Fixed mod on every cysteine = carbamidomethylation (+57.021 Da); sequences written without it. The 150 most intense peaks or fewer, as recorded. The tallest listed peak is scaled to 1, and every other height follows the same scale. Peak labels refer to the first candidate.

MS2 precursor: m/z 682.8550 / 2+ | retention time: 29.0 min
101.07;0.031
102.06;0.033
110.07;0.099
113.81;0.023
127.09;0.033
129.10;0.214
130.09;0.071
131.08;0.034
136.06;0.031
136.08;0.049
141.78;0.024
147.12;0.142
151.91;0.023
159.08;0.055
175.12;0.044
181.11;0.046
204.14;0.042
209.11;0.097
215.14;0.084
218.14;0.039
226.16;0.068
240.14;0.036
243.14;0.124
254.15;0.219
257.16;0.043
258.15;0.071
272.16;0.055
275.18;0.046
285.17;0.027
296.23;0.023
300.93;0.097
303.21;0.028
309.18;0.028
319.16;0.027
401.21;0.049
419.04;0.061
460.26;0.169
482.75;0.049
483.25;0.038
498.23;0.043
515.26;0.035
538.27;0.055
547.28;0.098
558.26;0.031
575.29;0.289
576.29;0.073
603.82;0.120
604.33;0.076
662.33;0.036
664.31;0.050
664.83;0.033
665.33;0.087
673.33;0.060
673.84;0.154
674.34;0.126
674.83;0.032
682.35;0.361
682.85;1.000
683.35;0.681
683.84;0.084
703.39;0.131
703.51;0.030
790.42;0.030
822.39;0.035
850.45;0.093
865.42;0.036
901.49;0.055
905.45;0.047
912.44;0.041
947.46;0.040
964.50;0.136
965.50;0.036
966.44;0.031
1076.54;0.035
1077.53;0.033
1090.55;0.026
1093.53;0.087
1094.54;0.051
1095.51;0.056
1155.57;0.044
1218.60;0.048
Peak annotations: 682.85 parent 2+, 683.35 parent 2+ 13C, 575.29 y5, 254.15 b3-H2O, 129.10 y1-H2O, 460.26 y4, 673.84 parent-H2O 2+, 147.12 y1, 964.50 y8, 703.39 y6, 674.34 parent-H2O 2+ 13C, 243.14 int. LE, 603.82 y10 2+, 547.28 y9 2+, 850.45 y7, 1093.53 y9, 215.14 int. TL, 576.29 y5 13C, 130.09 y1-NH3, 258.15 y2-NH3, 159.08 b2, 272.16 b3, 538.27 y9-H2O 2+, 1094.54 y9 13C, 401.21 b4, 482.75 y8 2+, 1218.60 b11, 905.45 b8, 275.18 y2, 257.16 y2-H2O, 498.23 b5-NH3, 947.46 y8-NH3, 483.25 y8 2+ 13C, 965.50 y8 13C, 662.33 b6, 515.26 b5, 131.08 a2, 102.06 imm(E), 558.26 y5-NH3, 101.07 imm(Q), 790.42 b7
Best candidate: GTLENFKN[Deamidated]GQQK [almost certain]
Mods: deamidation on N8; Chemical formula: C58H93N17O21; Theoretical neutral mass: 1363.6732 Da; Precursor error: +16.3 ppm; Share of listed intensity explained: 70%; Bond coverage: 9 of 11; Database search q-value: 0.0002; From protein: Acyl esterase (CNY62_05980, A0A1D2M052); Protein's organism: Brochothrix thermosphacta; Precursor neutral mass: 1363.695 Da; Residues whose order the peaks leave open: G1-T2, G9-Q10

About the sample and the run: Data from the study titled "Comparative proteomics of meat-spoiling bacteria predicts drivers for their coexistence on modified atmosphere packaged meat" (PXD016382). The sample: material: bacterial cells; medium: meat simulation medium; time: exponential growth phase. Proteins were cut into peptides with trypsin. Run on Q Exactive HF-X, fragmented with HCD.